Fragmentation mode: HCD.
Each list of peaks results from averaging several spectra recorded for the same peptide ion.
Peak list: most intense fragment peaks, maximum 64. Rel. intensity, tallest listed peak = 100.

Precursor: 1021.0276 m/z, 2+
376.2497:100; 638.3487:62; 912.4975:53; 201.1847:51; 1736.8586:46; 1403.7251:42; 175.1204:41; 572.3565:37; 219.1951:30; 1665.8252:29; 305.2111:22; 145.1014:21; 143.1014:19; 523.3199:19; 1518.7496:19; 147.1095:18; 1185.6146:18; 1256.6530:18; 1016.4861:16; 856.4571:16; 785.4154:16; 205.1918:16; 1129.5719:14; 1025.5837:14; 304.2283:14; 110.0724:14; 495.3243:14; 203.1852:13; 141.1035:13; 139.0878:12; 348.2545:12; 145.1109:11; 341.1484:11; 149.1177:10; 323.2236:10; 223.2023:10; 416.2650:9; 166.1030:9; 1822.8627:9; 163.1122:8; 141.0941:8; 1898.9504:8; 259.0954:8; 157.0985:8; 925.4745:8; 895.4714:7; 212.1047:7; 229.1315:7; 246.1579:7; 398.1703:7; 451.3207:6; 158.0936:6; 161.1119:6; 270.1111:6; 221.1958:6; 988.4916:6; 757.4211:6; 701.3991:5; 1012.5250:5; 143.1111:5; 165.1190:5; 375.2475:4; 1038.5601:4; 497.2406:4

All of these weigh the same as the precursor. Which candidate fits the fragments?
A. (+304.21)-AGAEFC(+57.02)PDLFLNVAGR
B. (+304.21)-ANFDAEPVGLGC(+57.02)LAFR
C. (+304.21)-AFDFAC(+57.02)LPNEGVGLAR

(+304.21)-AFDFAC(+57.02)LPNEGVGLAR (C). In terms of matched b and y ions, the counts are 3 for A, 3 for B and 19 for C.

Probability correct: 99%
Fragment assignments:
| m/z | ion |
|---|---|
| 157.0985 | int GV |
| 158.0936 | y1-NH3 |
| 175.1204 | y1 |
| 212.1047 | int PN |
| 229.1315 | y2-NH3 |
| 246.1579 | y2 |
| 305.2111 | tag ion |
| 341.1484 | int PNE |
| 348.2545 | a1 |
| 376.2497 | b1 |
| 398.1703 | int PNEG |
| 416.2650 | y4 |
| 495.3243 | a2 |
| 497.2406 | int PNEGV |
| 523.3199 | b2 |
| 572.3565 | y6 |
| 638.3487 | b3 |
| 701.3991 | y7 |
| 757.4211 | a4 |
| 785.4154 | b4 |
| 856.4571 | b5 |
| 895.4714 | y9-NH3 |
| 912.4975 | y9 |
| 988.4916 | a6 |
| 1012.5250 | prec-NH3++ |
| 1016.4861 | b6 |
| 1025.5837 | y10 |
| 1129.5719 | b7 |
| 1185.6146 | y11 |
| 1256.6530 | y12 |
| 1403.7251 | y13 |
| 1518.7496 | y14 |
| 1665.8252 | y15 |